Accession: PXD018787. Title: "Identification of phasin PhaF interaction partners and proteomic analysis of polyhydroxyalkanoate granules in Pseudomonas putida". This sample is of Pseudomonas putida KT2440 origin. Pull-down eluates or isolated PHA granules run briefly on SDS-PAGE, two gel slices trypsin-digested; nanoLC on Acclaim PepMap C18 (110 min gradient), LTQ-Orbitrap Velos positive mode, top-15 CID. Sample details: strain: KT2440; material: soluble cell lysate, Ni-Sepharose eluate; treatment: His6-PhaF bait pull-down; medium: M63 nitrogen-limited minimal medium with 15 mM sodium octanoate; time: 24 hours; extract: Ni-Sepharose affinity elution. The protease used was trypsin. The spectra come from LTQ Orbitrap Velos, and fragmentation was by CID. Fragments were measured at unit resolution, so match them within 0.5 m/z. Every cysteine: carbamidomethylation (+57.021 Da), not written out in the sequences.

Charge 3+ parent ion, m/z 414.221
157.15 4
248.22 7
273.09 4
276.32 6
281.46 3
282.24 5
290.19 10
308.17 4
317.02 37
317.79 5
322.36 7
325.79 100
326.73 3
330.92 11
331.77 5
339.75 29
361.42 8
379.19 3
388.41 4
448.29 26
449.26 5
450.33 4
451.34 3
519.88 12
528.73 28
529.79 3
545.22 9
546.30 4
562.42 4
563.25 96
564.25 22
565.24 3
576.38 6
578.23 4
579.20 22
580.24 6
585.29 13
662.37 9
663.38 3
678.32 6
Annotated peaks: y2 = 248.22, y3 = 361.42, y4 = 448.29, y5 = 563.25, y5^2 = 282.24, y6 = 662.37, y9^2 = 528.73, y10^2 = 585.29, b3 = 322.36, b5 = 579.20, b5^2 = 290.19, b6 = 678.32, b6^2 = 339.75, y9-18^2 = 519.88, b6-18^2 = 330.92, a2 = 157.15, y4 M+1 = 449.26, y5 M+1 = 564.25, b5 M+1 = 580.24, y6 M+1 = 663.38
Peptide call: ALHQQ[+0.9840]VDSLTK
Posterior probability: 0.55
Also possible: ALHQ[+0.9840]QVDSLTK 0.45
Positional isomers that this scan does not fully resolve.
Source protein: Polyhydroxyalkanoate granule-associated protein GA2 (PP_5007, Q88D21)